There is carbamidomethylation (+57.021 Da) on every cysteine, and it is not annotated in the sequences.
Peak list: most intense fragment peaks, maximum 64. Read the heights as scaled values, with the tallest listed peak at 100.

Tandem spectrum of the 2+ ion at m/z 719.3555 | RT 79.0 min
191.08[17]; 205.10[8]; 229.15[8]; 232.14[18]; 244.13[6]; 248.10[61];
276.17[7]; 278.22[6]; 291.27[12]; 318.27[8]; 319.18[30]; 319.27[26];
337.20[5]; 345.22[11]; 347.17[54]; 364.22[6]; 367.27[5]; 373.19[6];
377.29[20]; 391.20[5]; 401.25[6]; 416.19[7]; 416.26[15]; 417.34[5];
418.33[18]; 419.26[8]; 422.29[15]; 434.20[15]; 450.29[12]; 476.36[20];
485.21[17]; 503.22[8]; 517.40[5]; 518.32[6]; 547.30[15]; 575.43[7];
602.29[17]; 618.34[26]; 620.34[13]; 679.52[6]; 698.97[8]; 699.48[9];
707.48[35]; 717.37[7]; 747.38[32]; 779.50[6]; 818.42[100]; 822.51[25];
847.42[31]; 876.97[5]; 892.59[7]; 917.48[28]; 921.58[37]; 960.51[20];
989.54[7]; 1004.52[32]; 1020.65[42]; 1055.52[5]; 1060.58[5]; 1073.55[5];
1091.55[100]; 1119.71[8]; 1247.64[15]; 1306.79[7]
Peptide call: (+43.01)-FGVSSVAEAMALGR (prob. 0.90)
Backbone bonds with an ion: 12 of 13
Protein: DNA polymerase delta catalytic subunit (POLD1, P28340)
Observed mass: 1436.696 Da
Fragment ions:
  1091.55 y11
  818.42 y8
  248.10 b2
  347.17 b3
  1004.52 y10
  747.38 y7
  319.18 a3
  917.48 y9
  618.34 y6
  232.14 y2
  191.08 b1
  602.29 b6-18
  547.30 y5
  416.26 y4
  1247.64 y13
  434.20 b4
  345.22 y3
  503.22 b5-18
  416.19 b4-18
  244.13 internal GVS

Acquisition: Source organism: Homo sapiens. Conditions of this sample: strain: BT-474; material: cultured breast cancer cells; extract: full proteome, hydrophilic strong anion exchange fractionation; fraction: 6. Protease: trypsin. Dissociation method: HCD.